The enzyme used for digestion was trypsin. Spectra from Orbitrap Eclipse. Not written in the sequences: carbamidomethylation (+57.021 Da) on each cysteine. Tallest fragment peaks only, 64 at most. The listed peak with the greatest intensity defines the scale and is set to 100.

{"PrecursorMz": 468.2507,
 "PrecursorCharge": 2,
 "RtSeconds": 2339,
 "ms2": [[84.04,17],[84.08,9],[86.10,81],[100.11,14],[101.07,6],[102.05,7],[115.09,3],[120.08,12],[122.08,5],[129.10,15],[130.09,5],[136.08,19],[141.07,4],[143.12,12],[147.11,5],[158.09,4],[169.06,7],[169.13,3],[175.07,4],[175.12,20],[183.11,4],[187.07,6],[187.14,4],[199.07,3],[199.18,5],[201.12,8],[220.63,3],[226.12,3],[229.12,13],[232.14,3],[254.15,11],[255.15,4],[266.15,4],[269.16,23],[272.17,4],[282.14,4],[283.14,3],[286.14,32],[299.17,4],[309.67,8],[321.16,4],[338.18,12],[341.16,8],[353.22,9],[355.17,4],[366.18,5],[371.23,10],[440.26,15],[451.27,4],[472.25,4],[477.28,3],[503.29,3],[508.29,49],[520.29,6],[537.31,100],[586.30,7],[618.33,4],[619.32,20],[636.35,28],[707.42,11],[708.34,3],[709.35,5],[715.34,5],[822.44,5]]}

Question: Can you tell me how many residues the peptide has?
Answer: It has 8 residues.

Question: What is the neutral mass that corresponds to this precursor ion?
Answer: Applying (m/z − 1.00728) × 2 yields 934.487 Da.

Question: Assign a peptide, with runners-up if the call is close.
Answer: EGIQGLYR (99%)

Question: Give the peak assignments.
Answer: imm. L/I 86.10 | y4 508.29 | y5 636.35 | y5-NH3 619.32 | y1 175.12 | imm. Y 136.08 | imm. E-H2O 84.04 | y2 338.18 | a1 102.05 | b2-H2O 169.06 | imm. Q 101.07 | b2 187.07 | y2-NH3 321.16 | y3 451.27 | int GIQ 299.17 | b3-H2O 282.14 | y1-NH3 158.09

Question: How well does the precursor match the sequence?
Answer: The error is -0.4 ppm, given a calculated m/z of 468.2509.